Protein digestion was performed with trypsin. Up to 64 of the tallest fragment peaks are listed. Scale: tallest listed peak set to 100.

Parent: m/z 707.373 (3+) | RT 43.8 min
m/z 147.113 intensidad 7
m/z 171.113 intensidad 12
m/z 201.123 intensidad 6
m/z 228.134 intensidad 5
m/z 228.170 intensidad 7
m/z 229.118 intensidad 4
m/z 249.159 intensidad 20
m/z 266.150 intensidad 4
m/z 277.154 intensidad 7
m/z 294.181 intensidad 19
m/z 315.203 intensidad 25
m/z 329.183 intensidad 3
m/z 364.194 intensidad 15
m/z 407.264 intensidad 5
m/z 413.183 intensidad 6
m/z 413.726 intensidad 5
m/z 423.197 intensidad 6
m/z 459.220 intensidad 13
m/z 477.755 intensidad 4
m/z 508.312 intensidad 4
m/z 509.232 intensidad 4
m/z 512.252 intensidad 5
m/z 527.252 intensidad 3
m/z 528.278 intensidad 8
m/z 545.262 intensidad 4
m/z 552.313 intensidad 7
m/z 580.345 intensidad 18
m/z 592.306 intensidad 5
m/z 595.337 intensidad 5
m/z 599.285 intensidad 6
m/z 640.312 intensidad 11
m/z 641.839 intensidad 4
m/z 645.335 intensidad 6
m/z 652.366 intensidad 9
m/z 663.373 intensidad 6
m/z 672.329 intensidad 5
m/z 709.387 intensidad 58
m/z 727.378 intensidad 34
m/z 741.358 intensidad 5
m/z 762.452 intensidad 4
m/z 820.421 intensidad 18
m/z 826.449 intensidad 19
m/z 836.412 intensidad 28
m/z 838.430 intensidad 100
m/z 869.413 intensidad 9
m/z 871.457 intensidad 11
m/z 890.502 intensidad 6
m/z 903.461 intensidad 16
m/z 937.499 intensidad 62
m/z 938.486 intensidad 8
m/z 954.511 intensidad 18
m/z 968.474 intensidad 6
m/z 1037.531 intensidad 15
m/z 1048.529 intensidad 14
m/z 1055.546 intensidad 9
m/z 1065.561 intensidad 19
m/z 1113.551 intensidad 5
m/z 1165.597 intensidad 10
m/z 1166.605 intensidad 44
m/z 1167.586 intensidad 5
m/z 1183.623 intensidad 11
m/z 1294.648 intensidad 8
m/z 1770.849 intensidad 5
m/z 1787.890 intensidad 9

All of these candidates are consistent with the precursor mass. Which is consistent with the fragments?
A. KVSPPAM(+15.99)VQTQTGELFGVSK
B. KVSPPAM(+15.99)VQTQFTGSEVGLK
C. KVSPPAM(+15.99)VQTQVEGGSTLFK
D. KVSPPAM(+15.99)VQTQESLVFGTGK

Candidate C. Matched b and y ions: 20 for A, 19 for B, 27 for C and 19 for D.

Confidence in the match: confident
Explained peaks: y1 +K = 147.113, y2 +F = 294.181, y3 +L = 407.264, y4 +T = 508.312, y5 +S = 595.337, y6 +G = 652.366, y7 +G = 709.387, y8 +E = 838.430, y9 +V = 937.499, y10 +Q = 1065.561, y11 +T = 1166.605, y12 +Q = 1294.648, y17 2+ = 903.461, b2 +KV = 228.170, b3 +S = 315.203, b6 +PPA = 580.345, b7 +M(+15.99) = 727.378, b7 2+ = 364.194, b8 +V = 826.449, b8 2+ = 413.726, b9 +Q = 954.511, b9 2+ = 477.755, b10 +T = 1055.546, b10 2+ = 528.278, b11 +Q = 1183.623, b11 2+ = 592.306, b12 2+ +V = 641.839, y2-NH3 = 277.154, y8-H2O = 820.421, y10-NH3 = 1048.529, y17-H2O = 1787.890, y17-CH4SO 2+ = 871.457, b8-CH4SO = 762.452, b9-CH4SO = 890.502, b10-H2O = 1037.531, b11-H2O = 1165.597, internal VE-CO = 201.123, internal VQ = 228.134, internal VE = 229.118, internal PPA = 266.150, internal VQT = 329.183, internal PPAM(+15.99) = 413.183, internal PPAM(+15.99)V = 512.252, internal PPAM(+15.99)VQ = 640.312